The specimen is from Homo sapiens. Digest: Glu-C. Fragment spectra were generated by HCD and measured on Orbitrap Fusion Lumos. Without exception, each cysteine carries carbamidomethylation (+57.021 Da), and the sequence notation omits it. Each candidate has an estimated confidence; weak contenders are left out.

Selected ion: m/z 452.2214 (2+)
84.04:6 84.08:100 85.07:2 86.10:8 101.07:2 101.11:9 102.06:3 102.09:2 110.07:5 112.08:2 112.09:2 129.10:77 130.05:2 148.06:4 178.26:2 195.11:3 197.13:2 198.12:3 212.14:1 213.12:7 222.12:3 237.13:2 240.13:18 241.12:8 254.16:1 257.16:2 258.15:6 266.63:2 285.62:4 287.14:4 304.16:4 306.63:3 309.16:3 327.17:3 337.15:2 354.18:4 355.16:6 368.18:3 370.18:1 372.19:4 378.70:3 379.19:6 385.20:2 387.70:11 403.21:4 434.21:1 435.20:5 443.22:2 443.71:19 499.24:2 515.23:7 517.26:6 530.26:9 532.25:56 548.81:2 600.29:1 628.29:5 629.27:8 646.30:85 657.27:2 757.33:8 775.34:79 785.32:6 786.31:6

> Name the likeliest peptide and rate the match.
{"KENPMRE": "confident, 99%"}

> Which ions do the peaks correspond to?
m/z 84.04: E-18 immonium
m/z 84.08: K-17 immonium
m/z 101.11: a1
m/z 102.06: E immonium
m/z 112.09: R-17 immonium
m/z 130.05: y1-18
m/z 148.06: y1
m/z 240.13: b2-18
m/z 241.12: b2-17
m/z 258.15: b2
m/z 266.63: y4^2+
m/z 287.14: y2-17
m/z 304.16: y2
m/z 354.18: b3-18
m/z 355.16: b3-17
m/z 370.18: b6-17^2+
m/z 372.19: b3
m/z 378.70: b6^2+
m/z 385.20: internal-PMR
m/z 435.20: y3
m/z 443.22: prec-18^2+
m/z 443.71: prec-17^2+
m/z 499.24: internal-NPMR
m/z 515.23: y4-17
m/z 532.25: y4
m/z 600.29: b5
m/z 628.29: y5-18
m/z 629.27: y5-17
m/z 646.30: y5
m/z 757.33: y6-18
m/z 775.34: y6

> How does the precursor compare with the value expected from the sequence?
Expected m/z 452.2213; deviation +0.3 ppm.